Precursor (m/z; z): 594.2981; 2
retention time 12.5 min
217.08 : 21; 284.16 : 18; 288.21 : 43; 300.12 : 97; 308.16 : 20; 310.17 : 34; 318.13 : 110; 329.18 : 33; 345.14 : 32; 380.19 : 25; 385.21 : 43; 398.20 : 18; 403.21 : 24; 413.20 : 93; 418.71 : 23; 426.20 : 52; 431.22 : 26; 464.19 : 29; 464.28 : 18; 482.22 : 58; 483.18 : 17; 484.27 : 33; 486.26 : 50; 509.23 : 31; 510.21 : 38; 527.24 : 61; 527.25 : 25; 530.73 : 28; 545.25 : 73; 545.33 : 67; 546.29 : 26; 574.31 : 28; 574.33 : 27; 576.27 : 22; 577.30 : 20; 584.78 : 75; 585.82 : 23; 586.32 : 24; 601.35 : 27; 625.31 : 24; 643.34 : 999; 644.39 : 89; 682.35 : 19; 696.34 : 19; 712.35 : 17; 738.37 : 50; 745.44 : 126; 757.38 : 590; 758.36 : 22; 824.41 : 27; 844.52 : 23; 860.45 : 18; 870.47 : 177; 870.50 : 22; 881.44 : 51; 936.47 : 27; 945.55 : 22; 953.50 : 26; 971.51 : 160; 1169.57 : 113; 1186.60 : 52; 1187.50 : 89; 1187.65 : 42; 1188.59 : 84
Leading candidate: SETLNPEEIR (secure)
Elemental formula: C49H82N14O20; Calculated monoisotopic mass: 1186.5830 Da; Backbone bonds with an ion: 6 of 9; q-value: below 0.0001; Protein match: Vacuolar membrane-associated protein IML1 (IML1, P47170); Order not shown by the fragments: S1-E2, I9-R10
Fragment annotation: 217.08 (b(2)), 288.21 (y(2)), 300.12 (b(3)-H2O), 318.13 (b(3)), 329.18 (TLN internal), 413.20 (b(4)-H2O), 486.26 (y(8)++), 527.24 (b(5)-H2O), 545.25 (b(5)), 546.29 (y(4)), 643.34 (y(5)), 757.38 (y(6)), 870.47 (y(7)), 953.50 (y(8)-H2O), 971.51 (y(8))

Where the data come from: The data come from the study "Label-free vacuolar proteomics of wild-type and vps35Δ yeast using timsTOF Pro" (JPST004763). Sample origin: Saccharomyces cerevisiae. Experimental condition: strain: BY4741; material: isolated vacuoles; genotype: vps35 deletion; time: stationary phase. Protease for the digest: trypsin. Measurements were performed with timsTOF Pro as the instrument.